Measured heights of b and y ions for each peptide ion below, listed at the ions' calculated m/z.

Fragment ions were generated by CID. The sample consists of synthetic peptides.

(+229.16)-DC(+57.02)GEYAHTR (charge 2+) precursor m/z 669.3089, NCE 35
276.167|4 (y2)
345.197|63 (b1)
413.226|6 (y3)
417.199|4 (y7 2+)
484.263|10 (y4)
497.214|2 (y8 2+)
505.228|11 (b2)
531.729|21 (b7 2+)
562.249|12 (b3)
582.253|48 (b8 2+)
647.326|100 (y5)
691.292|72 (b4)
776.369|3 (y6)
833.390|18 (y7)
854.355|29 (b5)
925.392|75 (b6)
993.421|76 (y8)
1062.451|19 (b7)
1163.499|24 (b8)

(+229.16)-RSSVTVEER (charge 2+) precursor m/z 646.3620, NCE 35
304.162|77 (y2)
366.698|1 (y6 2+)
386.271|8 (b1)
430.264|3 (b6 2+)
433.204|2 (y3)
473.303|1 (b2)
494.785|9 (b7 2+)
532.273|4 (y4)
559.306|23 (b8 2+)
560.335|9 (b3)
633.320|4 (y5)
732.389|5 (y6)
819.421|2 (y7)
859.520|6 (b6)
906.453|22 (y8)
988.562|100 (b7)
1117.605|45 (b8)

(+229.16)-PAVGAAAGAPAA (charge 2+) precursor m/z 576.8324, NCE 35
258.145|43 (y3)
329.182|2 (y4)
386.203|3 (y5)
398.260|1 (b2)
457.241|7 (y6)
497.328|8 (b3)
528.278|3 (y7)
554.350|22 (b4)
625.387|1 (b5)
656.336|1 (y9)
696.424|8 (b6)
755.405|1 (y10)
767.461|5 (b7)
824.483|1 (b8)
895.520|100 (b9)

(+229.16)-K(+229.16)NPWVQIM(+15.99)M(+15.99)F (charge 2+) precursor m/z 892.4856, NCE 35
460.157|18 (y3)
542.339|18 (b5 2+)
573.241|18 (y4)
587.428|27 (b1)
606.369|64 (b6 2+)
662.911|91 (b7 2+)
701.300|55 (y5)
736.428|73 (b8 2+)
800.368|18 (y6)
809.946|100 (b9 2+)
984.603|27 (b4)
1083.500|100 (y8)
1211.730|45 (b6)
1324.814|45 (b7)

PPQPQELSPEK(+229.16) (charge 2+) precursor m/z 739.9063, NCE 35
323.171|19 (b3)
376.276|28 (y1)
420.224|1 (b4)
466.269|9 (y6 2+)
505.318|5 (y2)
548.283|5 (b5)
578.824|44 (y8 2+)
602.371|95 (y3)
642.854|5 (y9 2+)
677.325|20 (b6)
689.403|88 (y4)
691.380|20 (y10 2+)
790.409|10 (b7)
802.487|39 (y5)
877.441|13 (b8)
931.530|15 (y6)
1059.588|7 (y7)
1103.537|10 (b10)
1156.641|100 (y8)
1284.700|4 (y9)
1381.752|1 (y10)

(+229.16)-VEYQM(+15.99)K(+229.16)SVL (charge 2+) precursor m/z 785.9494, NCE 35
329.239|11 (b1)
458.281|25 (b2)
557.312|1 (y7 2+)
621.345|9 (b3)
627.352|12 (b6 2+)
670.868|35 (b7 2+)
675.460|12 (y4)
720.402|100 (b8 2+)
749.403|11 (b4)
822.496|1 (y5)
896.439|3 (b5)
950.554|5 (y6)
1113.618|16 (y7)
1242.660|17 (y8)

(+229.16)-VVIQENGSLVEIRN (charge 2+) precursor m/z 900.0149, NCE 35
289.162|1 (y2)
329.239|17 (b1)
402.246|15 (y3)
428.307|19 (b2)
444.251|27 (y8 2+)
501.272|1 (y9 2+)
531.289|5 (y4)
541.391|14 (b3)
630.357|4 (y5)
669.450|12 (b4)
735.899|1 (y13 2+)
743.441|3 (y6)
798.492|15 (b5)
830.473|2 (y7)
833.988|100 (b13 2+)
887.495|3 (y8)
912.535|5 (b6)
969.557|5 (b7)
1001.537|17 (y9)
1056.589|7 (b8)
1130.580|12 (y10)
1169.673|6 (b9)
1258.639|14 (y11)
1268.741|13 (b10)
1371.723|18 (y12)
1397.784|21 (b11)
1470.791|22 (y13)
1510.868|3 (b12)

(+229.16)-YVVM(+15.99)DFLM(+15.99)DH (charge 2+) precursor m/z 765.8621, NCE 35
271.104|15 (y2)
393.234|14 (b1)
418.139|16 (y3)
492.302|17 (b2)
531.223|11 (y4)
591.370|22 (b3)
678.292|87 (y5)
738.406|13 (b4)
793.319|5 (y6)
853.433|100 (b5)
940.354|6 (y7)
1000.501|29 (b6)
1039.422|8 (y8)
1113.585|40 (b7)
1138.491|7 (y9)
1260.621|24 (b8)
1375.648|44 (b9)

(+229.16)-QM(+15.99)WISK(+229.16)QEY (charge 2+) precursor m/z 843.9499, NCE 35
358.229|25 (b1)
624.862|25 (b6 2+)
688.892|50 (b7 2+)
753.413|100 (b8 2+)
804.428|50 (b4)
883.472|50 (y5)
1182.636|25 (y7)

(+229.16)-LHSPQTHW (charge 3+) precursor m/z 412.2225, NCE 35
205.097|40 (y1)
222.106|2 (y3 2+)
240.660|38 (b2 2+)
284.176|91 (b3 2+)
286.135|2 (y4 2+)
332.703|3 (b4 2+)
334.661|93 (y5 2+)
342.156|9 (y2)
343.254|12 (b1)
378.177|71 (y6 2+)
396.732|39 (b5 2+)
443.204|14 (y3)
446.707|7 (y7 2+)
447.256|6 (b6 2+)
480.313|58 (b2)
515.785|100 (b7 2+)
567.345|37 (b3)
571.262|6 (y4)
664.398|5 (b4)
668.315|46 (y5)
755.347|4 (y6)
893.504|3 (b6)

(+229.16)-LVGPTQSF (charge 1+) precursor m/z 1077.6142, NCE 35
343.254|28 (b1)
381.177|1 (y3)
442.323|75 (b2)
482.225|1 (y4)
499.344|33 (b3)
579.277|11 (y5)
596.397|3 (b4)
636.299|15 (y6)
697.445|22 (b5)
735.367|27 (y7)
825.503|75 (b6)
912.535|100 (b7)